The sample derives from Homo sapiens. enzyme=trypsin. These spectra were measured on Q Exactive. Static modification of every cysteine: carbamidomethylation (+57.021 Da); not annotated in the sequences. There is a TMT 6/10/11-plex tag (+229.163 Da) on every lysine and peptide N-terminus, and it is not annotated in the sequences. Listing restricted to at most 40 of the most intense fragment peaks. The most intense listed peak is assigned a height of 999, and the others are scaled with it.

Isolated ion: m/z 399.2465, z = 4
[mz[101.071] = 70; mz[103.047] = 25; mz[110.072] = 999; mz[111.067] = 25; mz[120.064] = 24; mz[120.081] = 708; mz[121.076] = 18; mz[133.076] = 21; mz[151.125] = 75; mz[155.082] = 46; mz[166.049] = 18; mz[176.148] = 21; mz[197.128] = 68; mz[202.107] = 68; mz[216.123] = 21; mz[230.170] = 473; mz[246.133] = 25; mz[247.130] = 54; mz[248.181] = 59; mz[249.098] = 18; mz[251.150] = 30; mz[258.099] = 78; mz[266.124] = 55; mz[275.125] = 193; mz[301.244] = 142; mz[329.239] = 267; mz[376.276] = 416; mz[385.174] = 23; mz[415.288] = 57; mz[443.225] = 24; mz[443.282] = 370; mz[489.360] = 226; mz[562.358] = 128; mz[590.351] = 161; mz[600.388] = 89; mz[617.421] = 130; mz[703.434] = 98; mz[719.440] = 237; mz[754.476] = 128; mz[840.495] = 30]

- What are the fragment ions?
  y1+ (376.276) | y2+ (489.360) | y3+ (617.421) | y4+ (754.476) | b1+ (329.239) | b2+ (443.282) | b3+ (590.351) | b4+ (703.434) | b5+ (840.495) | y3-NH3+ (600.388) | a1+ (301.244) | a2+ (415.288) | a3+ (562.358) | internal-HH-CO (247.130) | internal-LH (251.150) | internal-HQ (266.124) | internal-HH (275.125) | immonium Q (101.071) | immonium H (110.072) | immonium F (120.081) | cleaved tag (230.170)

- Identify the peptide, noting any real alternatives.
  VNFLHHQLK (prob. 0.99)

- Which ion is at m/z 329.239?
  m/z 329.239 corresponds to b1+, i.e. the first residue (V), charge 1+.

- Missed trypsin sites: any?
  There are none.